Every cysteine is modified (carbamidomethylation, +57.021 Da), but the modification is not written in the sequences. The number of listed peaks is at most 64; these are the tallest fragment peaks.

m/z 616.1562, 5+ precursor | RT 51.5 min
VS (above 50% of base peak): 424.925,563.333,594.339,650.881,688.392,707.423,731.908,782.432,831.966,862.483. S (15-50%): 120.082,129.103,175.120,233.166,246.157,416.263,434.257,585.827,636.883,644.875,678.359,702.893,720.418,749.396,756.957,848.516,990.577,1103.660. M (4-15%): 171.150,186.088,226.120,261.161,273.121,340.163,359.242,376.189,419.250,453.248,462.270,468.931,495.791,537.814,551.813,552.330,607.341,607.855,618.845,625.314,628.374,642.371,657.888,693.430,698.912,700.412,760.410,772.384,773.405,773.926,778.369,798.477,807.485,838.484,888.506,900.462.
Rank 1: VVHRDLKPQNILVTSSGQIKLADFGLAR picked at isotope +1
Confidence: fairly high, 90%
Not ruled out: none
Calculated mass: 3074.7353 Da
Backbone bonds with an ion: 19 of 27
Protein match: Cyclin-dependent kinase 6 (CDK6, Q00534)
Position in protein: 141-168
Neutral mass: 3075.745 Da (M+1 peak)
Peaks accounted for:
ion	m/z
immonium F	120.082
a2	171.150
y1	175.120
internal GQ	186.088
internal PQ	226.120
y2	246.157
internal SGQ	273.121
internal PQN	340.163
y3	359.242
y4	416.263
b11+++	434.257
internal PQNI	453.248
y9++	495.791
y10++	552.330
y5	563.333
b10-NH3++	585.827
b10++	594.339
y11-NH3++	607.855
b11-NH3++	642.371
y12++	644.875
b11++	650.881
y6	678.359
y13++	688.392
b12-NH3++	698.912
b12++	707.423
b6	720.418
y14++	731.908
y7	749.396
b13++	756.957
y15-NH3++	773.926
y15++	782.432
b14-H2O++	798.477
b14++	807.485
y16++	831.966
b23+++	838.484
b7	848.516
y8	862.483
y17++	888.506
y9	990.577
y10	1103.660

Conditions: The sample was prepared from Homo sapiens. Digest: trypsin. Method used for fragmentation: HCD.